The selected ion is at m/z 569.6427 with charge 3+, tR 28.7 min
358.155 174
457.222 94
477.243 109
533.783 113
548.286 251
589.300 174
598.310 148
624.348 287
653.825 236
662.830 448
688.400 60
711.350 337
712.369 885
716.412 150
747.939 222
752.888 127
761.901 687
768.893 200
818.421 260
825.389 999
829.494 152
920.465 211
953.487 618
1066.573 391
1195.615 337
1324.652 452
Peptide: ALVVEELKNYFRPE - secure
Mods: none
Elemental formula: C79H123N19O23
Mass error: +1.4 ppm
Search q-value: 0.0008
Neutral mass: 1705.906 Da
Peaks accounted for:
y(7)++: 477.243
y(8)++: 533.783
y(4): 548.286
y(9)-H2O++: 589.300
y(9)++: 598.310
y(10)-H2O++: 653.825
y(10)++: 662.830
y(5): 711.350
y(11)++: 712.369
y(12)-H2O++: 752.888
y(12)++: 761.901
y(6): 825.389
y(7): 953.487
y(8): 1066.573
y(9): 1195.615
y(10): 1324.652

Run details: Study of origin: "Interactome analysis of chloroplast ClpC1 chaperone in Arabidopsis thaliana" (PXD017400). Species of origin: Arabidopsis thaliana. The sample: material: rosette leaf, StrepTactin affinity eluate. Digestion protease: trypsin. What were the spectra measured on? Q Exactive.